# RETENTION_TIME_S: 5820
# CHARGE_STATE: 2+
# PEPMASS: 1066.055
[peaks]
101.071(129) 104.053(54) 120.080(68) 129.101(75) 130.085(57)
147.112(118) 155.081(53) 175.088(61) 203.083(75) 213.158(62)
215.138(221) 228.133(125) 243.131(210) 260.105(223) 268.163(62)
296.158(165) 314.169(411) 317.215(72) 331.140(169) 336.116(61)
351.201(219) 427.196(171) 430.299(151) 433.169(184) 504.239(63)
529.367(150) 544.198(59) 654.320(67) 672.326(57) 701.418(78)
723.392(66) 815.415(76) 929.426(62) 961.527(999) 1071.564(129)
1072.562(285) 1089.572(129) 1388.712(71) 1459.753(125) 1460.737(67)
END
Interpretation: ELAMQVADALQPYGDVLGLK (confidence 0.99)
Elemental formula: C95H155N23O30S
Matched intensity: 87%
Bond coverage: 12 of 19
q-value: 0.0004
Observed mass: 2130.095 Da
Order not shown by the fragments: E1-L2, M4-V6, D8-A9, P12-Y13, G14-D15, G18-L19
Ions assigned:
| m/z | ion |
|---|---|
| 101.07 | immonium Q |
| 104.05 | immonium M |
| 129.10 | y1-H2O |
| 130.09 | y1-NH3 |
| 147.11 | y1 |
| 175.09 | int. AM-CO |
| 203.08 | int. AM |
| 213.16 | int. VL |
| 215.14 | a2 |
| 228.13 | int. QV |
| 243.13 | b2 |
| 260.11 | int. MQ |
| 296.16 | b3-H2O |
| 314.17 | b3 |
| 317.22 | y3 |
| 331.14 | int. AMQ |
| 336.12 | int. YGD |
| 427.20 | b4-H2O |
| 430.30 | y4 |
| 433.17 | int. PYGD |
| 529.37 | y5 |
| 654.32 | b6-H2O |
| 672.33 | b6 |
| 701.42 | y7 |
| 929.43 | b9 |
| 961.53 | y9 |
| 1071.56 | y10-H2O |
| 1072.56 | y10-NH3 |
| 1089.57 | y10 |
| 1388.71 | y13 |
| 1459.75 | y14 |

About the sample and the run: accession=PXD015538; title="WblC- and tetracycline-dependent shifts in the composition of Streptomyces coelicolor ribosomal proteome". This sample is of Streptomyces coelicolor A3(2) origin. The study tests whether the antibiotic-responsive transcription factor WblC (WhiB7) changes the protein composition of ribosomes during tetracycline stress in Streptomyces coelicolor. 70S ribosome fractions from untreated wild type, tetracycline-treated wild type and tetracycline-treated ΔwblC cells were compared by label-free quantitative proteomics. Protease for the digest: trypsin. Precursors were fragmented using HCD; instrument: Q Exactive.